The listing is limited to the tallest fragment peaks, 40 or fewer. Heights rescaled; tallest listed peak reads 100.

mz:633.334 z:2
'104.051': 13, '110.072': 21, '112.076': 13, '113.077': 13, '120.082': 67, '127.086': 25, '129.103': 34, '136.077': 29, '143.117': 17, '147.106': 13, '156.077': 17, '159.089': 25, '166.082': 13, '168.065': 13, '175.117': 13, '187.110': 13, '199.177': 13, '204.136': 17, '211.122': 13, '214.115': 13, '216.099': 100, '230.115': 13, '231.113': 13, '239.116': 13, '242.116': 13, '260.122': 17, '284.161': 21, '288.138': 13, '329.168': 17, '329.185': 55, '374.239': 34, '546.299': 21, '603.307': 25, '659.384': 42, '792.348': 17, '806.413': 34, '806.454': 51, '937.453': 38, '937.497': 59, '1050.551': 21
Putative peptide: TNLMFLGDGIGK (0.99)
Matched intensity: 52%
Cleavages seen: 7 of 11
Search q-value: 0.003
Precursor neutral mass: 1264.653 Da
Stretches of unproven order: T1-N2, G7-D8, G9-I10, G11-K12
Annotation:
'104.051': 13 M immonium, '110.072': 21 unassigned, '112.076': 13 unassigned, '113.077': 13 unassigned, '120.082': 67 F immonium, '127.086': 25 unassigned, '129.103': 34 y1-18, '136.077': 29 unassigned, '143.117': 17 unassigned, '147.106': 13 unassigned, '156.077': 17 unassigned, '159.089': 25 unassigned, '166.082': 13 unassigned, '168.065': 13 unassigned, '175.117': 13 unassigned, '187.110': 13 y2-17, '199.177': 13 unassigned, '204.136': 17 y2, '211.122': 13 unassigned, '214.115': 13 unassigned, '216.099': 100 b2, '230.115': 13 unassigned, '231.113': 13 unassigned, '239.116': 13 unassigned, '242.116': 13 unassigned, '260.122': 17 unassigned, '284.161': 21 unassigned, '288.138': 13 unassigned, '329.168': 17 unassigned, '329.185': 55 b3, '374.239': 34 y4, '546.299': 21 y6, '603.307': 25 unassigned, '659.384': 42 y7, '792.348': 17 unassigned, '806.413': 34 unassigned, '806.454': 51 y8, '937.453': 38 unassigned, '937.497': 59 y9, '1050.551': 21 y10

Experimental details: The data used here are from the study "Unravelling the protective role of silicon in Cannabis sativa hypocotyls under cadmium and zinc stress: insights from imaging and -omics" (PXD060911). In terms of species, the sample is from Cannabis sativa. Recorded for this sample: material: hypocotyl; treatment: cadmium + silicon. Digested with trypsin. The instrument in this experiment was TripleTOF 6600; ions were fragmented by CID.